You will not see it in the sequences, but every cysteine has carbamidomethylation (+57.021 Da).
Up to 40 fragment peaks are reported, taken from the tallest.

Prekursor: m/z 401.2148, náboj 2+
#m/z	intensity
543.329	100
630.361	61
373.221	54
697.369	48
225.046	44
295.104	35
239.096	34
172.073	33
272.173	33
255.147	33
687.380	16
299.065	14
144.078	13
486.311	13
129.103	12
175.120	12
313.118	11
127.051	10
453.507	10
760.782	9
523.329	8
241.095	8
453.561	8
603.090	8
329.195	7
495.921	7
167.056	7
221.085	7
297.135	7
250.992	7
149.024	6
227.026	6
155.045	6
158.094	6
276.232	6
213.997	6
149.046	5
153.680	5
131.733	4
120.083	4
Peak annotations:
ion	m/z
a2	144.08
b2-NH3	155.05
y1-NH3	158.09
b2	172.07
y1	175.12
b3-H2O	241.10
y2-NH3	255.15
y2	272.17
y3	373.22
y4	486.31
y5	543.33
y6	630.36
y7	687.38
Proposed sequence: NGSGLTPR
Est. probability: 99%
Mods: none; Molecular formula: C32H56N12O12; Monoisotopic mass: 800.4141 Da; Error: +1.2 ppm; Intensity explained: 54%; Protein match: Retinoblastoma-like protein 1 (RBL1, P28749); Position in protein: 992-999; Precursor neutral mass: 800.415 Da

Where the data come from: The sample was prepared from Homo sapiens. Protein digestion was performed with trypsin. Fragmentation: HCD.